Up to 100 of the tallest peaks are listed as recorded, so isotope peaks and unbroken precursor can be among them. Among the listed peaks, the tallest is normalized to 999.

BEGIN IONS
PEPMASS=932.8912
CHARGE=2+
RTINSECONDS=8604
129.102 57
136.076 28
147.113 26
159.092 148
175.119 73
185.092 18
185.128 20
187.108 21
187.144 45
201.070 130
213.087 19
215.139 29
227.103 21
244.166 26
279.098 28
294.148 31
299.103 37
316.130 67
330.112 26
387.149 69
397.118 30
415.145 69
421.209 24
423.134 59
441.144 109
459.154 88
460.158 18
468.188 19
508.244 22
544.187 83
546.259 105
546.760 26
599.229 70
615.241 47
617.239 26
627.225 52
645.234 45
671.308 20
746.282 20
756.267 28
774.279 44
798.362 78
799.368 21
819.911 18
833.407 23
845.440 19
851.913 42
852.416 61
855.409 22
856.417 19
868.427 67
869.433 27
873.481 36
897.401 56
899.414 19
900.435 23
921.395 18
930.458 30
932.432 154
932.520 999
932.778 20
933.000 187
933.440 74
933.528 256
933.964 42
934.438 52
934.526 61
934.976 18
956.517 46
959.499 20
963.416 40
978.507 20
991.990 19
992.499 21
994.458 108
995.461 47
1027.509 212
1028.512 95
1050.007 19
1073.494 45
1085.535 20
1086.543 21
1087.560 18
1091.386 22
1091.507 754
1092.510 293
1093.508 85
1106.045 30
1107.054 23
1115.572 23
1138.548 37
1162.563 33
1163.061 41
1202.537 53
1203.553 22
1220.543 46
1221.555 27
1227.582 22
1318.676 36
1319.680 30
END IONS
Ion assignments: y9 = 1091.507; y9+i = 1092.510; y9-CH4SO = 1027.509; immonium W = 159.092; b3-H2O = 441.144; y8 = 994.458; y9²⁺ = 546.259; y9-CH4SO+i = 1028.512; b3 = 459.154; y9+2i = 1093.508; internal C(nem)WE = 544.187; internal C(nem)W = 415.145; internal C(nem)W-CO = 387.149; internal WE = 316.130; y1-H2O = 129.102; y7 = 897.401; y10-H2O = 1202.537; b4-H2O = 627.225; y8+i = 995.461; y10 = 1220.543; b4 = 645.234; y9-H2O = 1073.494; b5 = 774.279; y2 = 294.148; y8-CH4SO = 930.458; b5-H2O = 756.267; immonium Y = 136.076; y10+i = 1221.555; y9²⁺+i = 546.760; internal TC(nem) = 330.112; y1 = 147.113; a4 = 617.239; internal EPPP = 421.209; y7-CH4SO = 833.407; y4 = 508.244; internal EP = 227.103; a5 = 746.282; y5 = 671.308; b2-H2O = 213.087; b3+i = 460.158
Leading candidate: ETC(nem)WEPPPEYVDM(ox)K
Est. probability: 99%
Mods: N-ethylmaleimide on C3 and oxidation on M13; Precursor error: -0.9 ppm; Share of listed intensity explained: 47%; Cleavages seen: 9 of 13; Protein match: LD24714p (Prp40, Q9VQK5); Protein positions: 116-129; Protein's organism: Drosophila melanogaster; Precursor neutral mass: 1863.768 Da

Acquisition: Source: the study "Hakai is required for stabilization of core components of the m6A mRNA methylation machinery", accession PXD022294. The sample was sourced from Drosophila melanogaster. Conditions of this sample: strain: S2R+; material: cells; genotype: control knockdown (lacZ dsRNA). Digestion protease: trypsin. Note that the data were acquired on Q Exactive Plus with HCD fragmentation.